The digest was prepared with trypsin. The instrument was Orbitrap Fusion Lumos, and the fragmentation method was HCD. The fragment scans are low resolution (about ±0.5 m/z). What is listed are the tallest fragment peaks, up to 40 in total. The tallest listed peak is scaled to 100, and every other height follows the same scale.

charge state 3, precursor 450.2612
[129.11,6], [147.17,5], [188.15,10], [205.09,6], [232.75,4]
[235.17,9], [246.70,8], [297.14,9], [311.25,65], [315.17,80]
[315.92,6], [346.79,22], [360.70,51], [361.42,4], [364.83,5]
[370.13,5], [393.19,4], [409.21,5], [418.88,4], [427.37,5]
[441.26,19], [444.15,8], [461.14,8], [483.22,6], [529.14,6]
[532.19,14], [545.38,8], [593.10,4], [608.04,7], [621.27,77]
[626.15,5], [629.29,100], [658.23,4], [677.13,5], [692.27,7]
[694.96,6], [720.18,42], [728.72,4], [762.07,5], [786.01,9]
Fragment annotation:
147.17 → y1
246.70 → b4^2
297.14 → b8^3
311.25 → b5^2
315.17 → y6^2
360.70 → b6^2
364.83 → y7^2
393.19 → b3
409.21 → b7^2
461.14 → y4
532.19 → y5
545.38 → b10^2
621.27 → b5
629.29 → y6
720.18 → b6
Putative IDs:
1) HRVVEVPASNLK | 99%
Mods: none; Calculated mass: 1347.7623 Da; Cleavages seen: 8 of 11; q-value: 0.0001